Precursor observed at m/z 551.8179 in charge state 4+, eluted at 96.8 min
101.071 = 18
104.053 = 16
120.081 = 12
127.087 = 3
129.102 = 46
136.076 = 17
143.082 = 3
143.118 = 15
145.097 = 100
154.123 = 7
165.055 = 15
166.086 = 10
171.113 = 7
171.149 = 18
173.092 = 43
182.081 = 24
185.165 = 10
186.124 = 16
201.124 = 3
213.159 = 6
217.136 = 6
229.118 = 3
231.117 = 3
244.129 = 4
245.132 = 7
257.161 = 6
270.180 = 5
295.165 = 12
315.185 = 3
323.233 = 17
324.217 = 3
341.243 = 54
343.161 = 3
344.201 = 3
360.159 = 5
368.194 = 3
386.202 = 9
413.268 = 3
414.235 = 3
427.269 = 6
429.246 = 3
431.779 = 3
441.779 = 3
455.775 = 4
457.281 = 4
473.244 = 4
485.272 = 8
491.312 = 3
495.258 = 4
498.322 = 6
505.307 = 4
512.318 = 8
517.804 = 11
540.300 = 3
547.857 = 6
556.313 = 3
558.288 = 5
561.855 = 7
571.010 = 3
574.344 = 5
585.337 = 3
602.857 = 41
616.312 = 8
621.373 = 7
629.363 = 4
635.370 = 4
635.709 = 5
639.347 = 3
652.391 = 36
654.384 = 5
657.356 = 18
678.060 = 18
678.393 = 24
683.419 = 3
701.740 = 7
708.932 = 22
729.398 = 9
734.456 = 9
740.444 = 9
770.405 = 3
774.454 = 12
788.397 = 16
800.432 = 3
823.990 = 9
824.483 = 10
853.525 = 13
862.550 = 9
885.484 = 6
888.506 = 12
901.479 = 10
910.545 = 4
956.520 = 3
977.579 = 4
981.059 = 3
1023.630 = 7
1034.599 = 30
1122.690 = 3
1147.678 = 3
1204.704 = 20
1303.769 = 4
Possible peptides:
  TAAGKEVMLVGIGDKIRGILY	very strong
PTMs: none; Monoisotopic mass: 2203.2399 Da; Mass error: +1.2 ppm; Share of listed intensity explained: 65%; Bond coverage: 18 of 20
Ions assigned:
m/z 145.097: a2
m/z 173.092: b2
m/z 602.857: y11(2+)
m/z 652.391: y12(2+)
m/z 1034.599: y9
m/z 678.393: y19(3+)+i
m/z 182.081: y1
m/z 708.932: y13(2+)
m/z 1204.704: y11
m/z 657.356: b7
m/z 678.060: y19(3+)
m/z 136.076: Y immonium
m/z 104.053: M immonium
m/z 788.397: b8
m/z 186.124: internal-GK
m/z 143.118: internal-GI-CO
m/z 888.506: y16(2+)
m/z 295.165: y2
m/z 774.454: y14(2+)
m/z 517.804: y9(2+)
m/z 185.165: internal-LV-CO
m/z 901.479: b9
m/z 734.456: y6
m/z 862.550: y7
m/z 386.202: internal-AGKE
m/z 823.990: y15(2+)
m/z 171.113: internal-GI
m/z 621.373: y5
m/z 701.740: y20(3+)
m/z 245.132: internal-ML
m/z 257.161: internal-AGK
m/z 217.136: internal-ML-CO
m/z 213.159: internal-LV
m/z 574.344: y10(2+)
m/z 635.709: y17(3+)+i
m/z 558.288: b6
m/z 360.159: internal-EVM
m/z 654.384: y18(3+)
m/z 270.180: internal-LVG
m/z 977.579: y8
m/z 1303.769: y12
m/z 244.129: b3
m/z 473.244: internal-EVML
m/z 635.370: y17(3+)
m/z 629.363: a7
m/z 201.124: internal-EV-CO
m/z 414.235: internal-GKEV
m/z 344.201: internal-VML
m/z 229.118: internal-EV
m/z 343.161: internal-GIGD
m/z 1147.678: y10
m/z 231.117: internal-VM
m/z 431.779: y7(2+)
m/z 981.059: y18(2+)
m/z 429.246: b5
m/z 639.347: b7-H2O
m/z 143.082: internal-AA

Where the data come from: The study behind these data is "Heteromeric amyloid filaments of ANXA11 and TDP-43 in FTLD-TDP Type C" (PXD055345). organism=Homo sapiens. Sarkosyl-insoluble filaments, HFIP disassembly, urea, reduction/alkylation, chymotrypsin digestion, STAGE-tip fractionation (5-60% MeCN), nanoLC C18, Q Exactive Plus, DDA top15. Experimental condition: material: prefrontal cortex, sarkosyl-insoluble filament extract; clinical group: FTLD-TDP type C; extract: sarkosyl-insoluble, chymotrypsin digest; fraction: 3. Proteins were subjected to digestion with chymotrypsin. Fragment spectra were generated by HCD and measured on Q Exactive Plus.